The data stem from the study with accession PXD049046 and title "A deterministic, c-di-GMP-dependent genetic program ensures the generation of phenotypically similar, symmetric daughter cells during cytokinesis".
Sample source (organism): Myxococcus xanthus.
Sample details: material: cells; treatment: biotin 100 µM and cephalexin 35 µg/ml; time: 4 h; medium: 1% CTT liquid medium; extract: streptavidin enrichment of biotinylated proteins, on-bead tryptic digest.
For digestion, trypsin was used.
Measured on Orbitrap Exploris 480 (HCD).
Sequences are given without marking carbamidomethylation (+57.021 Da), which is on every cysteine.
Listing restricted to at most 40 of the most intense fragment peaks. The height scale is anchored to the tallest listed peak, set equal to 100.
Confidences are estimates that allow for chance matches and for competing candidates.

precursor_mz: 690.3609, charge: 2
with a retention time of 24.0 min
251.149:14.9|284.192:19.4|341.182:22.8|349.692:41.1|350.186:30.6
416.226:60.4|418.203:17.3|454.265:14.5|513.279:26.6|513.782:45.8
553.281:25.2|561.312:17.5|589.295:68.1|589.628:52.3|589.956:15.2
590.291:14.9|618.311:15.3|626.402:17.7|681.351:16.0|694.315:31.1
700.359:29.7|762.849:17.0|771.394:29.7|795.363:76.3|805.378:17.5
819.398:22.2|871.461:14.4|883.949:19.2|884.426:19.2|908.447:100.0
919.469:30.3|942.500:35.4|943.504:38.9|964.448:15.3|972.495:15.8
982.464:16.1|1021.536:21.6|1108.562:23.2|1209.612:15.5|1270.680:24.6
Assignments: b4-H2O at 341.182, y4 at 418.203, b5-H2O at 454.265, precursor-H2O 2+ at 681.351, y6 at 694.315, y7 at 795.363, y8 at 908.447, y9 at 1021.536, y10 at 1108.562, y11 at 1209.612
Plausible peptides:
- VATSILTFEGEGR, 99%
Calculated monoisotopic mass: 1378.7092 Da
Precursor error: -1.4 ppm
Share of listed intensity explained: 29%
Observed mass: 1378.707 Da
Residues the ladder does not order: V1-A2, F8-E9, G10-R13